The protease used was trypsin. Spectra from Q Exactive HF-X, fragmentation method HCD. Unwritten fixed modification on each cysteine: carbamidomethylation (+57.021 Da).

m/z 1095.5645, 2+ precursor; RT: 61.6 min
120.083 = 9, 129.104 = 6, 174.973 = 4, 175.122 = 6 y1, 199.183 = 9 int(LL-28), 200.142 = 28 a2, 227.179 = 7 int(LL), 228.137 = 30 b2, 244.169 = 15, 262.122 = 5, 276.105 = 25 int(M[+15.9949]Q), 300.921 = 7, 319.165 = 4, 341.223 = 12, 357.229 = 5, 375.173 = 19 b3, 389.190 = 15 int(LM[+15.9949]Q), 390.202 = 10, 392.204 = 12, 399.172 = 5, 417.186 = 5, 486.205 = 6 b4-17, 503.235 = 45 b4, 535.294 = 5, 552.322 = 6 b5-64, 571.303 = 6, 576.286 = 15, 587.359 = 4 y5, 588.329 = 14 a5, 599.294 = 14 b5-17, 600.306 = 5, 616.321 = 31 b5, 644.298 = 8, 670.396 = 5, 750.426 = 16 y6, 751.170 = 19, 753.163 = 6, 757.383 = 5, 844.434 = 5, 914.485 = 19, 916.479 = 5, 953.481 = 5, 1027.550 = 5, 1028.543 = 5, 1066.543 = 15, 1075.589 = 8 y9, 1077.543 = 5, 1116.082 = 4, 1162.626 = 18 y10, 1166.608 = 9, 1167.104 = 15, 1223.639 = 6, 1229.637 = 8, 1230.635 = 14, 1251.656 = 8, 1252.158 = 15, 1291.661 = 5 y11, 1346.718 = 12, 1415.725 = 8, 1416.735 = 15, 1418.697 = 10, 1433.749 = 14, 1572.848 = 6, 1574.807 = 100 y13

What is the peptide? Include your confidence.
NLM[+15.9949]QIPWESPIDYGLLER (99%)

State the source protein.
Iron chaperone (RAK27_13190, A0AAW9K781, Carnobacterium maltaromaticum), residues 88 to 105.

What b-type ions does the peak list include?
b2, b3, b4 and b5.

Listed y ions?
y1, y5, y6, y9, y10, y11 and y13.

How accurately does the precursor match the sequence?
+14.5 ppm, based on a calculated m/z of 1095.5486.